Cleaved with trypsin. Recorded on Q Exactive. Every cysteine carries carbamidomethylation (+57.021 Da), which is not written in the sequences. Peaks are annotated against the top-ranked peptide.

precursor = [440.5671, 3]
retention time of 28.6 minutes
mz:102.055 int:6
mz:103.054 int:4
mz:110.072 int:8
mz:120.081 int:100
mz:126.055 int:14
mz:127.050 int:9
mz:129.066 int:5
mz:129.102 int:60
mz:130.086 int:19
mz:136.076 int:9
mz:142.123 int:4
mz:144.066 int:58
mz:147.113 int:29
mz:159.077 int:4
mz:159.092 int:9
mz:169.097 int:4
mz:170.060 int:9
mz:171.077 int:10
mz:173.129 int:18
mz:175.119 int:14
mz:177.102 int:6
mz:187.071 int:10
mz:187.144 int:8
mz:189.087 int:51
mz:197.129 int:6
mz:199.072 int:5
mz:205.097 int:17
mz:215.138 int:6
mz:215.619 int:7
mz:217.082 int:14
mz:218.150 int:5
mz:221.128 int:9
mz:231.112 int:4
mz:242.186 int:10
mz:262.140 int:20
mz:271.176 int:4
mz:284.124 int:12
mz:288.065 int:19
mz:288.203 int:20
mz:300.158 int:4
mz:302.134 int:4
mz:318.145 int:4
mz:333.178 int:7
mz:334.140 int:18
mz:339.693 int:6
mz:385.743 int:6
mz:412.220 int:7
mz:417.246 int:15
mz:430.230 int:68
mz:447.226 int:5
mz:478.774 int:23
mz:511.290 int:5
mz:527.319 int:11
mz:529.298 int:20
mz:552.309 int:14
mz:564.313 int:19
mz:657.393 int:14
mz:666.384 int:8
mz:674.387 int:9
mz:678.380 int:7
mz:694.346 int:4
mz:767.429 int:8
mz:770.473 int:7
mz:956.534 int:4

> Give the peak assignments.
y1 147.113 | y2 262.140 | y3 333.178 | y4 430.230 | y4++ 215.619 | y5 529.298 | y6 657.393 | y7 770.473 | y7++ 385.743 | y9 956.534 | y9++ 478.774 | y10++ 552.309 | b2 217.082 | y1-H2O 129.102 | y1-NH3 130.086 | y4-H2O 412.220 | y5-H2O 511.290 | b2-H2O 199.072 | a2 189.087 | int. GE-CO 159.077 | int. PA 169.097 | int. FG-CO 177.102 | int. GE 187.071 | int. VP 197.129 | int. FG 205.097 | int. LK 242.186 | int. PAD 284.124 | int. GEL 300.158 | int. FGE 334.140 | int. FGEL 447.226 | imm. E 102.055 | imm. F 120.081

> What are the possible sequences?
DTFGELKVPADK
Posterior probability: 99%

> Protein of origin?
fumarate hydratase (M513_11547, A0A085LRI7), residues 1132 to 1143; the same sequence is also encoded elsewhere (other genes: 1).

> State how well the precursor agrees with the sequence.
By calculation the m/z is 440.5662, which means an error of +2.0 ppm.

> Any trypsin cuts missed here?
1 found, after K7.